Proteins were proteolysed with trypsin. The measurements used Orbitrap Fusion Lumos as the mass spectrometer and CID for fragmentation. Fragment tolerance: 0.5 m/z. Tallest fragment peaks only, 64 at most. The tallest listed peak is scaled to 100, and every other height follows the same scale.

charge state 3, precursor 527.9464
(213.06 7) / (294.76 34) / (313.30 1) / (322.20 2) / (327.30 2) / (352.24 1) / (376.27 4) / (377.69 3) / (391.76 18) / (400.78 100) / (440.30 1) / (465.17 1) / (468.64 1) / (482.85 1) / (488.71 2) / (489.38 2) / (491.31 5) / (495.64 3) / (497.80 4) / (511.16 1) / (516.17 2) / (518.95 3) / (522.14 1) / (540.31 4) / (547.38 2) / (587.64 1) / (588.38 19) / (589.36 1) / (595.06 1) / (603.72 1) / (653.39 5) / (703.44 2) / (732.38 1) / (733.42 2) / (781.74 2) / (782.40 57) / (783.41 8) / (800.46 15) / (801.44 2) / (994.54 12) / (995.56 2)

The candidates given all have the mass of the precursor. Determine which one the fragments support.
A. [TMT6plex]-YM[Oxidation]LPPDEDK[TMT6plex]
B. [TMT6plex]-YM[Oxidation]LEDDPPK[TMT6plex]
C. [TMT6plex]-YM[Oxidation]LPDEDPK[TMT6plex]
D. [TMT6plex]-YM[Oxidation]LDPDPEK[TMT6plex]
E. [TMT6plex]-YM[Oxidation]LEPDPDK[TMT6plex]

Option E. The b and y ion matches total 7 for A, 9 for B, 9 for C, 6 for D and 15 for E.

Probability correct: 99%
Assignments:
400.78	y5++
782.40	b4
294.76	y3++
588.38	y3
391.76	b4++ or y5-H2O++
800.46	y5
994.54	b6
783.41	b4 M+1
653.39	b3
491.31	y2
376.27	y1
497.80	b6++
540.31	b2
801.44	y5 M+1
703.44	y4
995.56	b6 M+1
589.36	y3 M+1